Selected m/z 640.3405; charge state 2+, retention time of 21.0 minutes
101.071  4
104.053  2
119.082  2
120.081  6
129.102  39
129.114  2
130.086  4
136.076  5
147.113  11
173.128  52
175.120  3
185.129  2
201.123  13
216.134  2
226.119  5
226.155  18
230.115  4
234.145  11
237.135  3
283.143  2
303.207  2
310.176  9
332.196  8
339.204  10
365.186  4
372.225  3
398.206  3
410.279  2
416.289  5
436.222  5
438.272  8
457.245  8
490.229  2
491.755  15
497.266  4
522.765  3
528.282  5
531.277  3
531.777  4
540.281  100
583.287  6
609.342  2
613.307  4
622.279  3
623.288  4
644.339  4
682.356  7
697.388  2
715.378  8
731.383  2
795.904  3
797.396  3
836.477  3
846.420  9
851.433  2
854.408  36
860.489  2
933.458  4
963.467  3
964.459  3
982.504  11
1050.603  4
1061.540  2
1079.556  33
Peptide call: TVPKGDVFAMSK, probability 99%
Elemental formula: C57H94N14O17S
Calculated mass: 1278.6642 Da
Explained intensity: 71%
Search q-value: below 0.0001
From protein: Molybdenum cofactor biosynthesis protein C (Celly_1576, F0R9R8)
Location: 35-46
Measured neutral mass: 1278.666 Da
Residues the ladder does not order: T1-V2, G5-D6
Peak annotations: 540.281 is y10(2+) | 173.128 is a2 | 129.102 is y1-H2O | 854.408 is y8 | 1079.556 is y10 | 226.155 is internal PK | 491.755 is y9(2+) | 201.123 is b2 | 147.113 is y1 | 982.504 is y9 | 234.145 is y2 | 682.356 is y6 | 583.287 is y5 | 120.081 is Imm-F | 436.222 is y4 | 365.186 is y3 | 130.086 is y1-NH3 | 644.339 is internal PKGDVF | 531.777 is y10-H2O(2+) 13C | 398.206 is internal PKGD | 531.277 is y10-H2O(2+) | 104.053 is Imm-M | 697.388 is b7 | 1061.540 is y10-H2O | 216.134 is y2-H2O

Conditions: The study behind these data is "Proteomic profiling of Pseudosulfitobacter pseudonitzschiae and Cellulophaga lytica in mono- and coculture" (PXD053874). Organisms in this study: Cellulophaga lytica and Pseudosulfitobacter pseudonitzschiae. Experimental condition: material: cells from agar colonies; medium: RMAR agar (1.2% agar). The digesting enzyme was trypsin. Tandem mass spectra were obtained on Orbitrap Exploris 480 by means of HCD fragmentation.